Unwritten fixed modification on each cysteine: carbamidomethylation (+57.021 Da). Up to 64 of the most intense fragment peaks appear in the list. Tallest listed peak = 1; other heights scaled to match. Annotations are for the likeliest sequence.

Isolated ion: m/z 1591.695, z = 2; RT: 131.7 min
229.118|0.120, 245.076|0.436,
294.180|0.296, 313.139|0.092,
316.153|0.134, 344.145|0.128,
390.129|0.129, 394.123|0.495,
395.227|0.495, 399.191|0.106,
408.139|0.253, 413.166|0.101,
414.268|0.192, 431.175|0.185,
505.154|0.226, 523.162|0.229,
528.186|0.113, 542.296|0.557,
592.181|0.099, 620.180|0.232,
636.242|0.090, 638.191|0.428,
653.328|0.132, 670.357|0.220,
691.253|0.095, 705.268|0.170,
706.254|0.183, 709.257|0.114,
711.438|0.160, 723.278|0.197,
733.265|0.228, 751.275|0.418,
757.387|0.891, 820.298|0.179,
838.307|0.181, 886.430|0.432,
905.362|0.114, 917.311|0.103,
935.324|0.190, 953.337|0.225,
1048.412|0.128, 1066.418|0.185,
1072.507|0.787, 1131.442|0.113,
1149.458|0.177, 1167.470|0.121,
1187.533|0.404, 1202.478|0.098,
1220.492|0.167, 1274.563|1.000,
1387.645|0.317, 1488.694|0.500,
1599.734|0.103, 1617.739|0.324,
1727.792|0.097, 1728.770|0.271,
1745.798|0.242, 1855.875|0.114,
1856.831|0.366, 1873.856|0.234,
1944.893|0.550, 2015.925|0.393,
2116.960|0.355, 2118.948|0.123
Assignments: {"y2": 294.180, "y3": 395.227, "y4": 542.296, "y5": 670.357, "y6": 757.387, "y7": 886.430, "y8": 1072.507, "y9": 1187.533, "y10": 1274.563, "y11": 1387.645, "y12": 1488.694, "y13": 1617.739, "y14": 1745.798, "y15": 1873.856, "y16": 1944.893, "y17": 2015.925, "y18": 2116.960, "b2": 245.076, "b3": 408.139, "b4": 523.162, "b5": 638.191, "b6": 751.275, "b7": 838.307, "b8": 953.337, "b9": 1066.418, "b10": 1167.470, "y5-NH3": 653.328, "y13-H2O": 1599.734, "y14-H2O": 1727.792, "y14-NH3": 1728.770, "y15-NH3": 1856.831, "b3-H2O": 390.129, "b4-H2O": 505.154, "b5-H2O": 620.180, "b6-H2O": 733.265, "b7-H2O": 820.298, "b8-H2O": 935.324, "b9-H2O": 1048.412, "b10-H2O": 1149.458, "b11-H2O": 1220.492, "a6": 723.278, "int(DL)": 229.118, "int(DDL)": 344.145, "int(YDD)": 394.123, "int(DDLS)": 431.175}
Best candidate: DEYDDLSDLTAAQQETLSDWESQFTFK (prob. 99%)
Modifications: none
Formula: C139H200N32O54
Matched intensity: 86%
Backbone bonds with an ion: 24 of 26
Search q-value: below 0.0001
From protein: Membrane-associated progesterone receptor component 1 (PGRMC1, O00264)
Species: Homo sapiens
Neutral mass: 3181.375 Da

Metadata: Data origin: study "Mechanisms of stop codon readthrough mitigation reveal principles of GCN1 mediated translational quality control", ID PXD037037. Species listed for the study: Caenorhabditis elegans and Homo sapiens. The digesting enzyme was trypsin. Recorded with HCD fragmentation (instrument: Q Exactive HF).